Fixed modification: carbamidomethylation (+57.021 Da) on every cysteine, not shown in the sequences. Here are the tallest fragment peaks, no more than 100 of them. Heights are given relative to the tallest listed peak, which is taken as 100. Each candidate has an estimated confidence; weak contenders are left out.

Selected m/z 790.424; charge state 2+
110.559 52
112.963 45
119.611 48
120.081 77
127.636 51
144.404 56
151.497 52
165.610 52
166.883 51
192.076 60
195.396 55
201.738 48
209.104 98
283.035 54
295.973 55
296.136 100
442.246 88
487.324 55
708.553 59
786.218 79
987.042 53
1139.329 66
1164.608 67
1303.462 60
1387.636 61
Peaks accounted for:
487.324	y4
209.104	b2 +AH
296.136	b3 +S
Candidate: AHSWPWQISLQVK
How sure: very likely, 90%
Other candidates: none in contention
Chemical formula: C75H110N20O18 | Explained intensity: 16% | Backbone bonds with an ion: 3 of 12 | Protein's organism: Sparus aurata | Measured neutral mass: 1578.833 Da

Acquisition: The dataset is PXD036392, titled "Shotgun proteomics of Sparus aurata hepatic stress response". The specimen is from Sparus aurata. Experimental condition: material: liver; trial: hypoxia; time: 48 h. The protease here was trypsin. Instrument used: Q Exactive.